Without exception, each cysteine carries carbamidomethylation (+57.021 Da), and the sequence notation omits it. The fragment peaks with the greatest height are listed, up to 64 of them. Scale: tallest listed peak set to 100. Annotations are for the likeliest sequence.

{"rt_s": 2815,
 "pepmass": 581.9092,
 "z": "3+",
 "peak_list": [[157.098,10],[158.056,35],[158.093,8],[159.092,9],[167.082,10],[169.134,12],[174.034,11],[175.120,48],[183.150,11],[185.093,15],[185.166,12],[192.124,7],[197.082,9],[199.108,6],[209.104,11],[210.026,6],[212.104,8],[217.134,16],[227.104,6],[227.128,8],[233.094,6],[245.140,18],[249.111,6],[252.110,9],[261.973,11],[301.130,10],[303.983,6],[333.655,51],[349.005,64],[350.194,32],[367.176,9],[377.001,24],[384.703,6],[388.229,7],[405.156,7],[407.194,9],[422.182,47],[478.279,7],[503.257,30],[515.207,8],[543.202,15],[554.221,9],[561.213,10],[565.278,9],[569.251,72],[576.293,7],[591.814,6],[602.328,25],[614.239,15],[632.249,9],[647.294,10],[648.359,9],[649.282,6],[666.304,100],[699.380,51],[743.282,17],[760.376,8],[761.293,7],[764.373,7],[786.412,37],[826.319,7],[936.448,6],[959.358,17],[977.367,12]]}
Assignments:
y(1)-NH3 158.093
y(1) 175.120
internal TP 199.108
internal HA 209.104
a(2) 233.094
internal YH 301.130
y(5)++ 333.655
y(3)-NH3 405.156
y(3) 422.182
b(4)-H2O 543.202
b(4) 561.213
y(4) 569.251
b(5)-H2O 614.239
b(5) 632.249
y(5)-NH3 649.282
y(5) 666.304
b(6)-H2O 743.282
b(6) 761.293
b(8)-H2O 959.358
b(8) 977.367
Leading candidate: EMYHAETDTPFSCR
Certainty: secure, 99%
Modified residues: only the fixed ones
Formula: C73H106N20O26S2
Calculated monoisotopic mass: 1742.7029 Da
Error: +1.7 ppm
Share of listed intensity explained: 43%
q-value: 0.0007
From protein: Phospholipid-transporting ATPase (CHLRE_16g656500v5, A0A2K3CT80)
Neutral mass: 1742.706 Da

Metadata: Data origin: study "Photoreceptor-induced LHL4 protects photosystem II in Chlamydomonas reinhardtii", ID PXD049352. The specimen is from Chlamydomonas reinhardtii. Mildly lysed cells crosslinked with DMTMM, thylakoids purified and separated by BN-PAGE; LHL4 bands excised, re-crosslinked, in-gel digested; 180 min LC gradient, Orbitrap Exploris 480, stepped HCD, charge 3-8. For digestion, trypsin was used. These spectra were measured on Orbitrap Exploris 480.